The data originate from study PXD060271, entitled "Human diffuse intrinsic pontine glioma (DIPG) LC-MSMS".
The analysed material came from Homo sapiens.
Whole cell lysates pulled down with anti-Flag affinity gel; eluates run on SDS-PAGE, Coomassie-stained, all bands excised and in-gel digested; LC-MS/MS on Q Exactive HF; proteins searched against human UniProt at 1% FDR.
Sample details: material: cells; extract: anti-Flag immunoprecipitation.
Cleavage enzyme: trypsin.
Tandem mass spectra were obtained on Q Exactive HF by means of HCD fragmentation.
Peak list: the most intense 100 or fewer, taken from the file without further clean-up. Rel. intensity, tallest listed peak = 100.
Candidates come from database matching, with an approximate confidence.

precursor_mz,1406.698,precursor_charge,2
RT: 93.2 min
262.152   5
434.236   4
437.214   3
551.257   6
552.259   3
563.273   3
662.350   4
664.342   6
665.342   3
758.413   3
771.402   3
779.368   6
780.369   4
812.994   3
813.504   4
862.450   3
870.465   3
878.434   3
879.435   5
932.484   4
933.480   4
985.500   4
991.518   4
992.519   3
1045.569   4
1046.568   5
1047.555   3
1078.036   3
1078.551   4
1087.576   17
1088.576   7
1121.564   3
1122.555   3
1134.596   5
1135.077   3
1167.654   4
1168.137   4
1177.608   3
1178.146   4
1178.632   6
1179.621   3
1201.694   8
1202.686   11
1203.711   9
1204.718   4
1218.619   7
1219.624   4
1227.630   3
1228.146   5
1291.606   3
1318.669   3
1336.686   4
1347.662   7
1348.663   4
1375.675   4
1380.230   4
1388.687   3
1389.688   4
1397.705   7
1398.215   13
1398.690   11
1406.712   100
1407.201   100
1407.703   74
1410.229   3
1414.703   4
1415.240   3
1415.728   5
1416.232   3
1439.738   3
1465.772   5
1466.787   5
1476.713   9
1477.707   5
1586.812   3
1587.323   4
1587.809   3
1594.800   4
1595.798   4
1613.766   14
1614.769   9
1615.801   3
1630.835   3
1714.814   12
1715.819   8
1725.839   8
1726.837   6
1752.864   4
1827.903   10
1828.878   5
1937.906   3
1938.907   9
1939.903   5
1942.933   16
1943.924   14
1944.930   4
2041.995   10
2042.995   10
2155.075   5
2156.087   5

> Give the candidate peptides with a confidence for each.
{"WGDSVLLVDLTHEEMPQSIVEATSR": "very strong"}

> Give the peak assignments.
262.152 is y2; 434.236 is y4; 563.273 is y5; 662.350 is y6; 758.413 is y7-NH3; 771.402 is b7; 862.450 is y8; 870.465 is b8; 985.500 is b9; 1078.036 is y19^2; 1087.576 is y10; 1088.576 is y10 isotope; 1134.596 is y20^2; 1218.619 is y11; 1219.624 is y11 isotope; 1227.630 is y22^2; 1318.669 is b12-H2O; 1336.686 is b12; 1347.662 is y12; 1348.663 is y12 isotope; 1397.705 is p-H2O^2; 1398.215 is p-H2O^2 isotope; 1476.713 is y13; 1477.707 is y13 isotope; 1594.800 is b14; 1595.798 is b14 isotope; 1613.766 is y14; 1614.769 is y14 isotope; 1714.814 is y15; 1715.819 is y15 isotope; 1725.839 is b15; 1726.837 is b15 isotope; 1827.903 is y16; 1942.933 is y17; 1943.924 is y17 isotope; 1944.930 is y17 2nd isotope; 2041.995 is y18; 2042.995 is y18 isotope; 2155.075 is y19; 2156.087 is y19 isotope

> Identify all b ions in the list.
b7, b8, b9, b12, b14 and b15.

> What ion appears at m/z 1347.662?
The signal at m/z 1347.662 corresponds to y12, namely the last 12 residues (EMPQSIVEATSR), charge 1+.